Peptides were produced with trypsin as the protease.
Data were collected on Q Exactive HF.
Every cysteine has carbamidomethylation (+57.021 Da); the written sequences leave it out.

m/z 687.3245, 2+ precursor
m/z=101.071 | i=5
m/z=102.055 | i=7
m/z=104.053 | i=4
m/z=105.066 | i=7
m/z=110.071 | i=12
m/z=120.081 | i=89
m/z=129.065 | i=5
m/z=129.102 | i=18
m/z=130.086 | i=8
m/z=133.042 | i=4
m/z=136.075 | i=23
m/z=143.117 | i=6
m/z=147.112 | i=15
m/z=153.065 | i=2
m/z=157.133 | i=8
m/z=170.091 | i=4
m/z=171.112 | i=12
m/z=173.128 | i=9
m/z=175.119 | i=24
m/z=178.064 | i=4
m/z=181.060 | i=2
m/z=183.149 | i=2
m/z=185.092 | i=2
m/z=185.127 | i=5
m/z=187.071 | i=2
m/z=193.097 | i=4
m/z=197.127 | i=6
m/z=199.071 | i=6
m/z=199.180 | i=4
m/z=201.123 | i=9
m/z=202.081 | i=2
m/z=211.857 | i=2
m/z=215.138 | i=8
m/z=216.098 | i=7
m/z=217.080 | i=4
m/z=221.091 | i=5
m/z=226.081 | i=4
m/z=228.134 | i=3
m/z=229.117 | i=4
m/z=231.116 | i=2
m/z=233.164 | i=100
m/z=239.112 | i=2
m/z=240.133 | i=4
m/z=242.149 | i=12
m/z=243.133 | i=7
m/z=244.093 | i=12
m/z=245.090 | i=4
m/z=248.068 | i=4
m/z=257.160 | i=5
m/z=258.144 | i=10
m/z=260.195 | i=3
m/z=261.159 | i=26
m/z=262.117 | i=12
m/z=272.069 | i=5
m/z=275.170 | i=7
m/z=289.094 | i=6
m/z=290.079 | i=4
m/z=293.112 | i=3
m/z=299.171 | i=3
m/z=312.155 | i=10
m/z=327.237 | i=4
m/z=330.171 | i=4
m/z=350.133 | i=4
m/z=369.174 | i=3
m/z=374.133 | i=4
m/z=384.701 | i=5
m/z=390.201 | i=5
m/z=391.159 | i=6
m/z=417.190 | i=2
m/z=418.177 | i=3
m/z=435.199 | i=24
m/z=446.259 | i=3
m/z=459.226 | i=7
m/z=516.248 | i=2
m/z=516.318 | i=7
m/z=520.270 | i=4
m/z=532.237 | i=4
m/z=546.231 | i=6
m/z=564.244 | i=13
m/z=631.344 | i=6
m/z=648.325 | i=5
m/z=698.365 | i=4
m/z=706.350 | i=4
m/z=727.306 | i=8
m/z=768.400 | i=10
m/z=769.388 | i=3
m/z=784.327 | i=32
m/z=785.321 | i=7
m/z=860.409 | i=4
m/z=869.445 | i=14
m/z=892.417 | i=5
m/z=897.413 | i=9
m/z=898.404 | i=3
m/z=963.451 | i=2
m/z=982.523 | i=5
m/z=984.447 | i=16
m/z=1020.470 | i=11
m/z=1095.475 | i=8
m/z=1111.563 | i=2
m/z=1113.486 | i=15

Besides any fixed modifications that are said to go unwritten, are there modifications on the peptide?
None.

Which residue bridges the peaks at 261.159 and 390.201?
The gap equals 129.042 and corresponds to glutamate (E), which has a residue mass of 129.043.

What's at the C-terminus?
K (lysine).

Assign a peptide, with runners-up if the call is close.
FIESLGYECQK
Posterior probability: 99%

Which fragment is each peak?
imm(Q) (101.071), imm(E) (102.055), imm(F) (120.081), y1-H2O (129.102), y1-NH3 (130.086), imm(C(cam)) (133.042), imm(Y) (136.075), internal LG-CO (143.117), y1 (147.112), internal LG (171.112), internal SL-CO (173.128), internal GY-CO (193.097), internal ES-H2O (199.071), internal SL (201.123), internal IE-CO (215.138), internal ES (217.080), internal GY (221.091), a2 (233.164), internal IE (243.133), y2-H2O (257.160), y2-NH3 (258.144), b2 (261.159), internal EC-H2O (272.069), y2 (275.170), internal CQ (289.094), internal EC (290.079), internal YE (293.112), internal GYE (350.133), b3 (390.201), y3-H2O (417.190), y3-NH3 (418.177), y3 (435.199), b4-H2O (459.226), y4-H2O (546.231), y4 (564.244), y5 (727.306), y6 (784.327), y7 (897.413), y8 (984.447), y9-H2O (1095.475), y9 (1113.486)

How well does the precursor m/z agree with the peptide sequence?
The theoretical m/z is 687.3239, which gives an error of +0.8 ppm.

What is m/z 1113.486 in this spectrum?
m/z 1113.486 represents y9, namely the last 9 residues (ESLGYECQK), charge 1+.

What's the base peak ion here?
You are looking at a2 at m/z 233.164, which corresponds to the first 2 residues (FI), charge 1+, minus CO.